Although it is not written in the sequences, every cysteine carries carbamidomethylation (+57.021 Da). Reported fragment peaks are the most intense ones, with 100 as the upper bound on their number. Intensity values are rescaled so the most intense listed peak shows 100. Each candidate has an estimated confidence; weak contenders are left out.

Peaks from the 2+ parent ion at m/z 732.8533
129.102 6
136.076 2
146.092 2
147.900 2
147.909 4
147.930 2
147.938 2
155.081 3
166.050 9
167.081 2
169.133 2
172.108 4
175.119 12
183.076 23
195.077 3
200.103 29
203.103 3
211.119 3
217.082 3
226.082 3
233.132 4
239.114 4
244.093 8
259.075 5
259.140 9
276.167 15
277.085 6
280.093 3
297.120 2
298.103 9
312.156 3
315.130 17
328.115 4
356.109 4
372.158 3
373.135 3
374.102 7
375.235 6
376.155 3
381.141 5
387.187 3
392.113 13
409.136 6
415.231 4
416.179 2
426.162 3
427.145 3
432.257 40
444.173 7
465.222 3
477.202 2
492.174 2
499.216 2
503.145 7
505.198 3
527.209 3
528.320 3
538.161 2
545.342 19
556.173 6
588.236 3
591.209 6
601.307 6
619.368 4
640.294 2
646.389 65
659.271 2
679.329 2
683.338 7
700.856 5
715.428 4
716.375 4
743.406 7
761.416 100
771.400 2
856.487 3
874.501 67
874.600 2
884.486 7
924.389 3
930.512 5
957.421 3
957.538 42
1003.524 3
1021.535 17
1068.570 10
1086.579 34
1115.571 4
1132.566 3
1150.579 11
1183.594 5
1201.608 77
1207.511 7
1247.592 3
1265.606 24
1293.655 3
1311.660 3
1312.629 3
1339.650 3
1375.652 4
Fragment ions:
175.119  y1 +R
276.167  y2 +T
375.235  y3 +V
432.257  y4 +G
545.342  y5 +I
646.389  y6 +T
761.416  y7 +D
874.501  y8 +I
1021.535  y9 +M(ox)
1150.579  y10 +E
1265.606  y11 +D
200.103  b2 +AQ
315.130  b3 +D
444.173  b4 +E
591.209  b5 +M(ox)
259.140  y2-NH3
415.231  y4-NH3
528.320  y5-NH3
743.406  y7-H2O
856.487  y8-H2O
957.538  y9-CH4SO
1003.524  y9-H2O
1086.579  y10-CH4SO
1132.566  y10-H2O
1201.608  y11-CH4SO
1247.592  y11-H2O
1375.652  y12-H2O
183.076  b2-NH3
297.120  b3-H2O
298.103  b3-NH3
426.162  b4-H2O
427.145  b4-NH3
527.209  b5-CH4SO
640.294  b6-CH4SO
172.108  a2
416.179  a4
700.856  parent-CH4SO^2+
217.082  DT internal
244.093  QD internal
259.075  EM(ox)-H2O internal
277.085  EM(ox) internal
373.135  QDE internal
374.102  DEM(ox)-H2O internal
376.155  M(ox)ID internal
387.187  DTIG internal
392.113  DEM(ox) internal
477.202  M(ox)IDT internal
505.198  DEM(ox)I internal
Top candidate: AQDEM(ox)IDTIGVTR, secure
Modifications: oxidation on M5 | Molecular formula: C59H101N17O24S | Share of listed intensity explained: 79% | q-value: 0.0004 | Organism: Caenorhabditis elegans | Precursor neutral mass: 1463.692 Da | Peptide ends: one end was not made by the enzyme | Order not shown by the fragments: A1-Q2

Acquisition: This one is from Caenorhabditis elegans. Conditions of this sample: strain: syp-4::ha(ie29); gfp::cosa-1(meIs8); genotype: HA-tagged SYP-4, GFP-tagged COSA-1; material: meiotic nuclei from germline; time: young adult (48 hours after L1); medium: peptone-enriched nematode growth medium with E. coli OP50; treatment: bait: anti-HA antibody (SYP-4::HA); extract: anti-HA immunoprecipitation, in-gel digestion. Digestion was done with chymotrypsin.